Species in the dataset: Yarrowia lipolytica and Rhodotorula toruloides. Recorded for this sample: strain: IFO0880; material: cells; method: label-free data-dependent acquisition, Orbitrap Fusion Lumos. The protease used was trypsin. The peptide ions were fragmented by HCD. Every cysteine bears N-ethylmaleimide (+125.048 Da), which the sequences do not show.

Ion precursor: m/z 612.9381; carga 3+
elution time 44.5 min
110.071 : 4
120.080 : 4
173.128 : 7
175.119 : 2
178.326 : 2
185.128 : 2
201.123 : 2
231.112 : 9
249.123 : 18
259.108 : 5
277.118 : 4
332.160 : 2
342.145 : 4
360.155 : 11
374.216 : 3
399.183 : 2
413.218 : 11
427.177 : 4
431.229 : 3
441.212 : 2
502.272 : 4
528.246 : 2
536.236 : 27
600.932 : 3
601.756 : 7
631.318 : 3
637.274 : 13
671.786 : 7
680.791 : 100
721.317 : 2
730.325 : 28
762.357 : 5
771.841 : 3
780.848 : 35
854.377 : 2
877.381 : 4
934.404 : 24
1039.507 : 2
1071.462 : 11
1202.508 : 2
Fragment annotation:
m/z 175.12: y1 +R
m/z 374.22: y3 +AQ
m/z 502.27: y4 +Q
m/z 631.32: y5 +E
m/z 762.36: y6 +M
m/z 877.38: y7 +D
m/z 934.40: y8 +G
m/z 1071.46: y9 +H
m/z 536.24: y9++
m/z 1202.51: y10 +M
m/z 601.76: y10++
m/z 637.27: y11++ +A
m/z 680.79: y12++ +S
m/z 730.33: y13++ +V
m/z 780.85: y14++ +T
m/z 854.38: y15++ +F
m/z 277.12: b2 +EF
m/z 671.79: y12-H2O++
m/z 721.32: y13-H2O++
m/z 771.84: y14-H2O++
m/z 259.11: b2-H2O
m/z 360.16: b3-H2O
m/z 249.12: a2
m/z 173.13: internal-TV-CO
m/z 201.12: internal-TV
m/z 427.18: internal-SAMH
m/z 110.07: H immonium
m/z 120.08: F immonium
Plausible peptides:
* EFTVSAMHGDMEQAQR (0.99)
Modifications: none
Precursor mass error: -0.3 ppm
Explained intensity: 89%
Cleavages seen: 14 of 15
Measured neutral mass: 1835.792 Da